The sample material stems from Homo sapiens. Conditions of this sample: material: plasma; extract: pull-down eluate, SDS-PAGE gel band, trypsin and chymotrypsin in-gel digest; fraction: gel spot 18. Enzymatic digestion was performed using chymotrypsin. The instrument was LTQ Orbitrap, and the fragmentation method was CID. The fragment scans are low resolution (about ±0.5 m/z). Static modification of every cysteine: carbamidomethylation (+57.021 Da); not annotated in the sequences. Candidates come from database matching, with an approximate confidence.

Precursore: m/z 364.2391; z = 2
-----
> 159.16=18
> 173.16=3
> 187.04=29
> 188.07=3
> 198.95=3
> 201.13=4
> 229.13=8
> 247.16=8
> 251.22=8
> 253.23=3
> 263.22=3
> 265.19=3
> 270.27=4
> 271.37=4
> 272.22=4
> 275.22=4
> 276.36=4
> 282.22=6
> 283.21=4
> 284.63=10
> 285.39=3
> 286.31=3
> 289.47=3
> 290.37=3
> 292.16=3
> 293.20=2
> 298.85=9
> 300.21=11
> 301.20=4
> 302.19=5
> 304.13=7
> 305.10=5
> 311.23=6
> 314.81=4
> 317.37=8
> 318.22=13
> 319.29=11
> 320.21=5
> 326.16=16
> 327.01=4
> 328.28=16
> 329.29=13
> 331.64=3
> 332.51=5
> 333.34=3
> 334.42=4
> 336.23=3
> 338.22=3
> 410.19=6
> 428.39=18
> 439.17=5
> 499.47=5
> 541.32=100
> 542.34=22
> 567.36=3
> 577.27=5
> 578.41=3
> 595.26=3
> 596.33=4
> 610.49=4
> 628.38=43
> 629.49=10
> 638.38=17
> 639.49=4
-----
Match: VSLKAPL
Confidence: 99%
PTMs: none | Calculated mass: 726.4640 Da | Error: -0.5 ppm | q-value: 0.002 | Protein's organism: Homo sapiens | Neutral mass: 726.464 Da | Order not fixed by the main ion series: L3-A5
Labelled peaks:
* 159.16 = a2
* 187.04 = b2
* 229.13 = y2
* 298.85 = b6++
* 300.21 = y3 or b3
* 428.39 = y4 or b4
* 541.32 = y5
* 542.34 = y5 M+1
* 596.33 = b6
* 628.38 = y6
* 629.49 = y6 M+1